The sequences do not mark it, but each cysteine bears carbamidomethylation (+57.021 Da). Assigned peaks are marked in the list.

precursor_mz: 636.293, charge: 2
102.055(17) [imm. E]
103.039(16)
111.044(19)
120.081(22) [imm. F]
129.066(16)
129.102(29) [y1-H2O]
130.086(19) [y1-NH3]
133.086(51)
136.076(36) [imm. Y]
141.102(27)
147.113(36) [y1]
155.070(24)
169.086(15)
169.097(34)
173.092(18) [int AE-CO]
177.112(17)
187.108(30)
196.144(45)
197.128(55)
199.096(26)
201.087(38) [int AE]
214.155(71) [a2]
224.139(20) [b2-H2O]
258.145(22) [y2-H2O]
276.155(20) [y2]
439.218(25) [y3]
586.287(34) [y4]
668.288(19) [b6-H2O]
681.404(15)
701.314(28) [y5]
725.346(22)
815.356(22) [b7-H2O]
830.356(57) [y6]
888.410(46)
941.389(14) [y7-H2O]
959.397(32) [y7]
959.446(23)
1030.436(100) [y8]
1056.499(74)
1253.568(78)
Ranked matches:
1. QIAEEDFYEK	secure
Mods: none; Chemical formula: C57H82N12O21; Calculated mass: 1270.5717 Da; Matched intensity: 52%; Bonds covered: 8 of 9; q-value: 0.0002; From protein: DNA replication licensing factor MCM7 (MCM7, P33993); Protein positions: 326-335; Species: Homo sapiens; Measured neutral mass: 1270.571 Da

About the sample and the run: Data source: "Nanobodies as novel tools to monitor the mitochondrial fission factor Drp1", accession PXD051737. The analysed material came from Homo sapiens. Experimental condition: strain: U2OS; material: cell lysate pull-down (bound fraction); extract: nanotrap immunoprecipitation. Digest: trypsin. MS/MS acquired on Q Exactive HF. Multiply charged fragments may be listed at their singly charged m/z, since the data were charge-deconvoluted.